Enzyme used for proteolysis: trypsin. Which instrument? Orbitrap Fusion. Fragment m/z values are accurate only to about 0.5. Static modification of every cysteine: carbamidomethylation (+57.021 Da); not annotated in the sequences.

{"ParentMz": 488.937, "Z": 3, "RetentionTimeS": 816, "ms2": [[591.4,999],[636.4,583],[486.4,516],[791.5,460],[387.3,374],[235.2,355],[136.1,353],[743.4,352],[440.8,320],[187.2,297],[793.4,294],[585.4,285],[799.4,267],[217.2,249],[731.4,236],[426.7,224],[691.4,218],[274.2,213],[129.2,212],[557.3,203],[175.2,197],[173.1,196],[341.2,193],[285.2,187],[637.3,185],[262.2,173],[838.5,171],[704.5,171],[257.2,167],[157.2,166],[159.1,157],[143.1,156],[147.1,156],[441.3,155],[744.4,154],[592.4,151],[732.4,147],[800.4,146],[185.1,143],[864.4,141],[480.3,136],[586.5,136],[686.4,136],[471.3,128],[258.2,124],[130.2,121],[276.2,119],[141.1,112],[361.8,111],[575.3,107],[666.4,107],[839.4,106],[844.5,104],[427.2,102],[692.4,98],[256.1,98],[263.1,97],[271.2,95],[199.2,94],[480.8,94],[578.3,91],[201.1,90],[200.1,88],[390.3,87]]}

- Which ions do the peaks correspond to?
  m/z 175.2: y1
m/z 387.3: y3
m/z 486.4: y4
m/z 585.4: y5
m/z 361.8: y6++
m/z 390.3: y7++
m/z 557.3: b5
m/z 686.4: b6
m/z 743.4: b7
m/z 440.8: b8++
m/z 157.2: y1-H2O
m/z 129.2: a1
m/z 586.5: y5 M+1
m/z 744.4: b7 M+1

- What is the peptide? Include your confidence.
  1. RGDIDEGHVVVIR	99%

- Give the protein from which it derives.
  Dihydroxy-acid dehydratase (ilvD, A9A271), residues 421 to 433.

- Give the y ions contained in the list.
  y1, y3, y4, y5, y6 and y7.

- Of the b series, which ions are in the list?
  b5, b6, b7 and b8.

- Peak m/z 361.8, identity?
  The peak at m/z 361.8 is y6++: the last 6 residues (HVVVIR), charge 2+.